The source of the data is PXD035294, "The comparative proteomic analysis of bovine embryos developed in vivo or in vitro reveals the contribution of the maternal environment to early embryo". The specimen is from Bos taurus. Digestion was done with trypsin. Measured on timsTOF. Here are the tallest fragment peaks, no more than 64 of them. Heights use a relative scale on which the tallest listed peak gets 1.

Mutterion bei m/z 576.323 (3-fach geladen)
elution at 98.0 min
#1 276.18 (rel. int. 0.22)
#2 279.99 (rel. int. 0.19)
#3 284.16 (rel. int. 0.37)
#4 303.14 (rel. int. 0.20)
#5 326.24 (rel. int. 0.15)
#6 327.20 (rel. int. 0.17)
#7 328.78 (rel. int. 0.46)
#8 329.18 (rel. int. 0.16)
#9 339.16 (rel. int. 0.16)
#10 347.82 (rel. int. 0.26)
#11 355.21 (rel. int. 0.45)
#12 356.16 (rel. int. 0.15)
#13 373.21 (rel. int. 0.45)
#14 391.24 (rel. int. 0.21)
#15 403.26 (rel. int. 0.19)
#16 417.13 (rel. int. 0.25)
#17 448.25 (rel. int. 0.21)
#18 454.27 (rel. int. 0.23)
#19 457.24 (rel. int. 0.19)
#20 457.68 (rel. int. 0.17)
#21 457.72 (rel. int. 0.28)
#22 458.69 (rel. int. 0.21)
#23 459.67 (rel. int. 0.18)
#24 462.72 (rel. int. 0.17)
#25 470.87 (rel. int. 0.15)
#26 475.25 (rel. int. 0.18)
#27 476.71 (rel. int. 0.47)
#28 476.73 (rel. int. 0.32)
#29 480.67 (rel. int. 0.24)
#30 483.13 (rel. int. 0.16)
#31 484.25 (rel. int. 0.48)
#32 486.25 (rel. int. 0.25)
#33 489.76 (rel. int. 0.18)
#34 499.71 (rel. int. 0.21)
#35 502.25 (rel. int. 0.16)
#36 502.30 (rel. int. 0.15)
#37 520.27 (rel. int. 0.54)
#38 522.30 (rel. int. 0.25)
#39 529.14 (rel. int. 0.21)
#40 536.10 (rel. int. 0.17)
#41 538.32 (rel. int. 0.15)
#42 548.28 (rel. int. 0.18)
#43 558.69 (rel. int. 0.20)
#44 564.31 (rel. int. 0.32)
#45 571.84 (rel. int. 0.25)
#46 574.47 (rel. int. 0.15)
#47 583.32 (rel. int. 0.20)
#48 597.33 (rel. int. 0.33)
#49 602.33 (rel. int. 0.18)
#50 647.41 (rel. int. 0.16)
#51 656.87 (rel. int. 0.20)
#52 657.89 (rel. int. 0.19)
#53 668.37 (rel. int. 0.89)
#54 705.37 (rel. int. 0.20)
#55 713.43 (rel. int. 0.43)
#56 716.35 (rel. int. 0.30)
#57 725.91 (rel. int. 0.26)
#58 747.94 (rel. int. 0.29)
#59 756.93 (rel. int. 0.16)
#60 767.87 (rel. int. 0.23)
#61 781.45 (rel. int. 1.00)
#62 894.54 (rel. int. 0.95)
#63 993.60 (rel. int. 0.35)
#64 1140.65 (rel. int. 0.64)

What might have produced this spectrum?
DVSLTAFVLIALHEAK, 0.99

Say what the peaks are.
484.25 y4; 597.33 y5; 668.37 y6; 781.45 y7; 391.24 y7^2; 894.54 y8; 993.60 y9; 656.87 y12^2; 713.43 y13^2; 756.93 y14^2; 329.18 y3-18; 747.94 y14-18^2; 716.35 b7-18; 326.24 internal VLI